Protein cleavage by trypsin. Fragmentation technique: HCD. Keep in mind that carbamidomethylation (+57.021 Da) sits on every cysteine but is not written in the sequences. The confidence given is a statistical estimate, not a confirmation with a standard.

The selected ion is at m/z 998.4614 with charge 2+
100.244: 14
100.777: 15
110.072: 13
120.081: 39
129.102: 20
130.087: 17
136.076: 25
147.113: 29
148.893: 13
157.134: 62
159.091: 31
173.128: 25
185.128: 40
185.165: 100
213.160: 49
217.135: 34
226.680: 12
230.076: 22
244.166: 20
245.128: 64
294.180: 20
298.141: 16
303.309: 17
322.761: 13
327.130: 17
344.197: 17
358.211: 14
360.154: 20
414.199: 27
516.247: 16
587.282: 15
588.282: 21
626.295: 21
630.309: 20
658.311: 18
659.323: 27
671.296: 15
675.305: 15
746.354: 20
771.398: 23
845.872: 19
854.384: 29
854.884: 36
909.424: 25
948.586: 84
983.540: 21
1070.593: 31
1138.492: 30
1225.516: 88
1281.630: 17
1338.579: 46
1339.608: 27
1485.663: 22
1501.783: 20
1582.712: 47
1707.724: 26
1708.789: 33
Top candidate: ALNDPFISNDYSAYMFK [very high, 99%]
Modified residues: none | Molecular formula: C92H130N20O28S | Precursor error: -0.1 ppm | Matched intensity: 43% | Bond coverage: 12 of 16 | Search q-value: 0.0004 | Measured neutral mass: 1994.908 Da | Residues whose order the peaks leave open: A1-L2, N3-D4, N9-D10, Y14-M15
Marked peaks: 147.11 (y(1)); 294.18 (y(2)); 588.28 (y(4)); 659.32 (y(5)); 746.35 (y(6)); 909.42 (y(7)); 1138.49 (y(9)); 1225.52 (y(10)); 1338.58 (y(11)); 1485.66 (y(12)); 1582.71 (y(13)); 185.13 (b(2)); 414.20 (b(4)); 658.31 (b(6)); 771.40 (b(7)); 129.10 (y(1)-H2O); 130.09 (y(1)-NH3); 157.13 (a(2)); 327.13 (internal-NDP); 358.21 (internal-PFI); 360.15 (internal-DPF); 120.08 (immonium F); 136.08 (immonium Y)